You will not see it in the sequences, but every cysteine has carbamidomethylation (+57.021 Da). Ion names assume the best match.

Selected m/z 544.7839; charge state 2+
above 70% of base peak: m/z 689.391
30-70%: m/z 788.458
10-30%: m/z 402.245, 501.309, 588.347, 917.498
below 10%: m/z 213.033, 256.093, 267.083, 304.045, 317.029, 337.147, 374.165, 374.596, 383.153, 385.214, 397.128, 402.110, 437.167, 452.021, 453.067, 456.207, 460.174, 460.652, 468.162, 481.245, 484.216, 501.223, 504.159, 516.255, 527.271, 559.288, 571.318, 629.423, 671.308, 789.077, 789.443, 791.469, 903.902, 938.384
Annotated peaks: y3 at 402.245, y4 at 501.309, y5 at 588.347, y6 at 689.391, y7 at 788.458, y8 at 917.498, b5 at 501.223, y3-NH3 at 385.214, y5-NH3 at 571.318, b4-NH3 at 383.153
Proposed sequence: GNEVTSVINR (prob. 99%)
Chemical formula: C44H77N15O17 | Bonds covered: 6 of 9 | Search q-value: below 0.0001 | Protein match: alkaline phosphatase (LOC528262, F1MPH8) | Protein positions: 145-154 | Protein's organism: Bos taurus | Observed mass: 1087.553 Da | Order not shown by the fragments: G1-N2, I8-R10

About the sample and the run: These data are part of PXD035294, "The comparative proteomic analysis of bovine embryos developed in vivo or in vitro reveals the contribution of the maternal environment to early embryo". The origin of the sample is Bos taurus. The study compares the proteome of bovine embryos developed in vivo (recovered from superovulated, inseminated donors) with embryos produced in vitro, to assess the maternal contribution to early development. Pools of 4 grade-1 embryos at five stages (4-6 cell, 8-12 cell, morula, compact morula, blastocyst) were analysed by label-free quantitative nanoLC-MS/MS, with 3-4 pools per origin and stage. Recorded for this sample: material: pool of 4 embryos; time: blastocyst. The protease used was trypsin. Spectra were acquired on timsTOF.